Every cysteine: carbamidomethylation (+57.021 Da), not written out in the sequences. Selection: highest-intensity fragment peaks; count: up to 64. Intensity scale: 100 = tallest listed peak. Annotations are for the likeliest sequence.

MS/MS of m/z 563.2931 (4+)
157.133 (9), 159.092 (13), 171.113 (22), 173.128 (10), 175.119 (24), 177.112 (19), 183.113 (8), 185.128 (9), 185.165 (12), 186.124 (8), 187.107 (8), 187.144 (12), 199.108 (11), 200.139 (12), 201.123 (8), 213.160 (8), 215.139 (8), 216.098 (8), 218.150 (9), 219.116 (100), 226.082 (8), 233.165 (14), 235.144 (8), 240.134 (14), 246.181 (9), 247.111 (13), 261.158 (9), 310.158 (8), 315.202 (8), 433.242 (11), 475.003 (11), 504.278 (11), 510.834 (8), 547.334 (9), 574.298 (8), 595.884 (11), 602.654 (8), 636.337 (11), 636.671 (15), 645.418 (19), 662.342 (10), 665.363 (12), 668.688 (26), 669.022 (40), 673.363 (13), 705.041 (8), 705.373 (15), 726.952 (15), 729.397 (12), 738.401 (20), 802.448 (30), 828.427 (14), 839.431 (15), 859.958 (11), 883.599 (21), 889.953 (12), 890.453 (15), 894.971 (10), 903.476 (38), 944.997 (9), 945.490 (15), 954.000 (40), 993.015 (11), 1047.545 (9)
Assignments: 219.116: a2 | 954.000: y17^2 | 669.022: y18^3+i | 903.476: y16^2 | 802.448: y14^2 | 668.688: y18^3 | 738.401: y13^2 | 636.671: y17^3+i | 945.490: y17-17^2 | 247.111: b2 | 636.337: y17^3 | 859.958: y15^2 | 504.278: y5-17 | 894.971: y16-17^2 | 261.158: y5^2 | 944.997: y17-18^2 | 183.113: b2-64 | 187.107: y2-17 | 602.654: y16^3 | 186.124: y2-18
Assignment: M(+15.99)VPTSDKGRFYAFGRVFAGK
Estimated confidence: fairly high
Monoisotopic mass: 2249.1415 Da
Error: +0.8 ppm
From protein: Eukaryotic translation elongation factor 2 (eEF2, P13060)
Location: 387-406
Observed mass: 2249.143 Da

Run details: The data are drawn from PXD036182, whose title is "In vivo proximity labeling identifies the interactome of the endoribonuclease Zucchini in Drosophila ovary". Biological source: Drosophila melanogaster. The sample: material: ovary; genotype: transgenic Zucchini-TurboID; treatment: bait: Zucchini-TurboID; extract: streptavidin-enriched biotinylated peptides. The protease here was trypsin. Mass spectrometer Orbitrap Eclipse, fragmentation HCD.